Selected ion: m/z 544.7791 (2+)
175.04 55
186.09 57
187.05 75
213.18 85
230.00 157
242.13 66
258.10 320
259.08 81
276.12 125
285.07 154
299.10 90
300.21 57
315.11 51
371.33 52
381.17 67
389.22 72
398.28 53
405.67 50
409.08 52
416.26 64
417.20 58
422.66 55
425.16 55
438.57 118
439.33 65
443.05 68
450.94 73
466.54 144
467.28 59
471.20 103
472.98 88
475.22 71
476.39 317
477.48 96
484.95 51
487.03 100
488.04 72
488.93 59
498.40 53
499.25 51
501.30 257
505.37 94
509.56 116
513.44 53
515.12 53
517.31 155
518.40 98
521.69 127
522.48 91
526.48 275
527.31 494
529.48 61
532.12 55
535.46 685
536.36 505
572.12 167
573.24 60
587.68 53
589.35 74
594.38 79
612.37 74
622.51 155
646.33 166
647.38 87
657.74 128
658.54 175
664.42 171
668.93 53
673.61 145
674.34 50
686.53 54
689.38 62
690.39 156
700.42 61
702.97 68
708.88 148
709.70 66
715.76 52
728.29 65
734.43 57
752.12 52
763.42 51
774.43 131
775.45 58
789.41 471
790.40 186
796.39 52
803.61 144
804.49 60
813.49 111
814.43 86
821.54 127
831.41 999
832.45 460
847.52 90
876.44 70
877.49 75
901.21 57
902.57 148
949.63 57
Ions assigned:
ion	m/z
y1	175.04
y2	276.12
y3	389.22
y4	517.31
y5	646.33
y6	774.43
y7	831.41
b2	258.10
b3	315.11
b5	572.12
b6	700.42
b4-H2O	425.16
b7-NH3	796.39
b7 or y7-H2O	813.49
precursor-H2O++	535.46
b5 iso1	573.24
y5 iso1	647.38
y6 iso1	775.45
y7 iso1	832.45
Best match: AWGQEQLTR
Reliability: 0.99
Modifications: none; Molecular formula: C47H73N15O15; Monoisotopic mass: 1087.5411 Da; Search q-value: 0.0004; Stretches of unproven order: A1-W2

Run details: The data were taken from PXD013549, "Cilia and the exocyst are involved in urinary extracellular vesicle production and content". Origin (species): Canis lupus familiaris. Sample conditions: strain: MDCK; material: extracellular vesicles from conditioned medium; medium: MEM with 5% exosome-depleted FBS; extract: ultracentrifugation pellet, tryptic digest. Protease used: trypsin. The mass spectrometer was LTQ Orbitrap Elite. Fragments were measured at unit resolution, so match them within 0.5 m/z.